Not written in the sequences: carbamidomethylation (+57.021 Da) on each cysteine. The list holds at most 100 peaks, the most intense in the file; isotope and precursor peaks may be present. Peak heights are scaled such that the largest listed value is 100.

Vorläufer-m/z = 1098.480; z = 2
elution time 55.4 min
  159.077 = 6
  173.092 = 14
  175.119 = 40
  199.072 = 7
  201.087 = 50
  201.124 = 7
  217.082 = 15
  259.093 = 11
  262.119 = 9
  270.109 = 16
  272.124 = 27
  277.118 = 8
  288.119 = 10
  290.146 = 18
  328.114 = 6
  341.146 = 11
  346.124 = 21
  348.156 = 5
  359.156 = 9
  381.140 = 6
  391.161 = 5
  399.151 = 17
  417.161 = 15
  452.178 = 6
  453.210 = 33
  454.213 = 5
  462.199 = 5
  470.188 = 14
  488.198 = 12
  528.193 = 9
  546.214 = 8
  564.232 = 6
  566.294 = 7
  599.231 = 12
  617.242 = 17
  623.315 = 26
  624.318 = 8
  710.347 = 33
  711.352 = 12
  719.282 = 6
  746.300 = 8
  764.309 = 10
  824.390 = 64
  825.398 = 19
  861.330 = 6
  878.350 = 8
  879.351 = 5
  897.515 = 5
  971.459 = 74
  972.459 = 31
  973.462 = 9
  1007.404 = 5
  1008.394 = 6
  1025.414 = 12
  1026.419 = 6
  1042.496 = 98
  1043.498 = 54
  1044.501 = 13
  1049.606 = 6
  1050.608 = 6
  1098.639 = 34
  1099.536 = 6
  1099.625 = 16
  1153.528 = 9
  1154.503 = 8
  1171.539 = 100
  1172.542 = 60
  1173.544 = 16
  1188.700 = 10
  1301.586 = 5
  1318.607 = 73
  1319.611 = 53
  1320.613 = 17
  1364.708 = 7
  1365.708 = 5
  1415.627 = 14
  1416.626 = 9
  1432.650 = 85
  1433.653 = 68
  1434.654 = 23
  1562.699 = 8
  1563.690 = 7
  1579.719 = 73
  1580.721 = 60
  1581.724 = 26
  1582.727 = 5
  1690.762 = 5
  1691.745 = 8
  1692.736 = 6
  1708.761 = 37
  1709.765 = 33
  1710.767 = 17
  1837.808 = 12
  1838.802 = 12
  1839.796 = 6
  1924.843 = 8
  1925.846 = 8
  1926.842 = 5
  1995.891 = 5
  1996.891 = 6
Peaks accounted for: y_1 175.119; y_2 290.146; y_3 453.210; y_4 566.294; y_5 623.315; y_6 710.347; y_7 824.390; y_8 971.459; y_9 1042.496; y_10 1171.539; y_11 1318.607; y_12 1432.650; y_13 1579.719; y_14 1708.761; y_15 1837.808; y_16 1924.843; b_2 201.087; b_3 272.124; b_4 359.156; b_5 488.198; b_6 617.242; b_7 764.309; b_8 878.350; b_9 1025.414; y_10-H2O 1153.528; y_10-NH3 1154.503; y_11-NH3 1301.586; y_12-NH3 1415.627; y_13-NH3 1562.699; y_14-H2O 1690.762; y_14-NH3 1691.745; b_4-H2O 341.146; b_5-H2O 470.188; b_6-H2O 599.231; b_7-H2O 746.300; b_8-NH3 861.330; b_9-H2O 1007.404; b_9-NH3 1008.394; a_2 173.092; int(AS) 159.077; int(SE-H2O) 199.072; int(SE) 217.082; int(EE) 259.093; int(FN) 262.119; int(EAS-H2O) 270.109; int(EF) 277.118; int(EAS) 288.119; int(SEE-H2O) 328.114; int(SEE) 346.124; int(FEA) 348.156; int(EFN) 391.161; int(EASE) 417.161; int(NFEA) 462.199; y_3 isotope 454.213; y_5 isotope 624.318; y_6 isotope 711.352; y_7 isotope 825.398; b_8 isotope 879.351; y_8 isotope 972.459; y_8 2nd isotope 973.462; b_9 isotope 1026.419; y_9 isotope 1043.498; y_9 2nd isotope 1044.501; y_10 isotope 1172.542; y_10 2nd isotope 1173.544; y_11 isotope 1319.611; y_11 2nd isotope 1320.613; y_12-NH3 isotope 1416.626; y_12 isotope 1433.653; y_12 2nd isotope 1434.654; y_13-NH3 isotope 1563.690; y_13 isotope 1580.721; y_13 2nd isotope 1581.724; y_13 3rd isotope 1582.727; y_14-NH3 isotope 1692.736; y_14 isotope 1709.765; y_14 2nd isotope 1710.767; y_15 isotope 1838.802; y_15 2nd isotope 1839.796; y_16 isotope 1925.846; y_16 2nd isotope 1926.842
Likeliest peptide: AEASEEFNFEAFNSGLYDR
How sure: 99%
Modifications: none | Formula: C97H134N24O35 | Theoretical neutral mass: 2194.9443 Da | Cleavages seen: 17 of 18 | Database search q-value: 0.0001 | From protein: Alpha-1,4 glucan phosphorylase (glgP, P73546) | Protein positions: 265-283 | Precursor neutral mass: 2194.945 Da

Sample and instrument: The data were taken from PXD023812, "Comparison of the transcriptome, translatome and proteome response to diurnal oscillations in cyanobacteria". Organism: Synechocystis sp. PCC 6803 substr. GT-I. Experimental condition: strain: PCC 6803 substrain GT-I; material: cells; medium: BG-11; setting: turbidostat photobioreactor, artificial day-night light regime, 7% CO2. Digested with trypsin. Note that the data were acquired on Q Exactive HF with HCD fragmentation.